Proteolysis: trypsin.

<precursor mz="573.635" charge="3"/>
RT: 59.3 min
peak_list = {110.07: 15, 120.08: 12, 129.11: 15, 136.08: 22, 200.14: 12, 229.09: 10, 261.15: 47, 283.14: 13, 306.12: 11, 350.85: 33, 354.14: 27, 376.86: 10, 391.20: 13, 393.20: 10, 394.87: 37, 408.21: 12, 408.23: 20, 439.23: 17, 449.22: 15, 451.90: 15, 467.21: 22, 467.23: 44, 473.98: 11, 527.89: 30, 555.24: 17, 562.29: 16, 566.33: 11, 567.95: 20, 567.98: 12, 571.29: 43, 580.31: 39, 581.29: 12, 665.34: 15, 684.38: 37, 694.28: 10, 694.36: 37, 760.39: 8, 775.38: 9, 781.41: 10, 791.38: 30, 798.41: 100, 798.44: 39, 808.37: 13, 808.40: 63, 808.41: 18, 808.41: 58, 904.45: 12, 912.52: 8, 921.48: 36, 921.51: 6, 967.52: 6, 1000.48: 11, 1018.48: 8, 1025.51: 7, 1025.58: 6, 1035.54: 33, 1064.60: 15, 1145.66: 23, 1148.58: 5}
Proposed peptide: HSELLNNLNLYFNK [very high]
PTMs: none
Elemental formula: C78H119N21O23
Cleavages seen: 10 of 13
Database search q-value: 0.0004
Measured neutral mass: 1717.883 Da
Residues the ladder does not order: H1-E3, N13-K14
Peak annotations:
110.07,imm. H
120.08,imm. F
136.08,imm. Y
229.09,int(NN)
261.15,y2
354.14,b3
391.20,y3-17
408.23,y3
439.23,a4
467.23,b4
562.29,b5-18
567.95,precursor-17^3
571.29,y4
580.31,b5
684.38,y5
694.36,b6
791.38,b7-17
798.41,y6
808.40,b7
904.45,b8-17
921.48,b8
1018.48,b9-17